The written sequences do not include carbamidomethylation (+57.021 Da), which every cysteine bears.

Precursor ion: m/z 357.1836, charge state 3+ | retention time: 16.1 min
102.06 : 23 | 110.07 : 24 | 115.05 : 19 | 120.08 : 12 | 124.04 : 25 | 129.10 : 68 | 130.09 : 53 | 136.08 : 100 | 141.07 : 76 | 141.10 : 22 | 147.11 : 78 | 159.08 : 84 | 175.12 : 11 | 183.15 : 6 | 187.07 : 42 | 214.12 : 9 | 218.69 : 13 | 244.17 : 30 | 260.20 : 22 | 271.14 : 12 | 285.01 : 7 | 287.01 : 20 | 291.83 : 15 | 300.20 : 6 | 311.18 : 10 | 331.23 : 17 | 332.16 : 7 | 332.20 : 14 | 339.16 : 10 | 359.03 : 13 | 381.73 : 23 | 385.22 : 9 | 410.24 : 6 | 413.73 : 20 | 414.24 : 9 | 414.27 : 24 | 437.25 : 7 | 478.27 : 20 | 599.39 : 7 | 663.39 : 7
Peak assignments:
147.11 → y1
260.20 → y2
331.23 → y3
478.27 → y4
187.07 → b2
129.10 → y1-H2O
130.09 → y1-NH3
414.27 → y4-CH4SO
159.08 → a2
332.16 → M(ox)AL internal
102.06 → imm. E
136.08 → imm. Y
Ranking:
1. GEYK(gg)M(ox)ALK (0.99)
Error: +1.5 ppm | Matched intensity: 55% | Bond coverage: 5 of 7 | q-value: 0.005 | From protein: SH3 domain-binding protein 5 (SH3BP5, O60239) | Residues: 241-248 | Protein's organism: Homo sapiens | Measured neutral mass: 1068.529 Da

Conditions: The sample is from Homo sapiens. Sample conditions: strain: U2OS; material: cells; treatment: MG132 (proteasome inhibitor); dose: 10 µM; time: 4 h; medium: DMEM with 10% fetal bovine serum; extract: diGly (K-ε-GG) antibody enrichment; fraction: pool P2. Digested with trypsin. The spectra come from Q Exactive, and fragmentation was by HCD.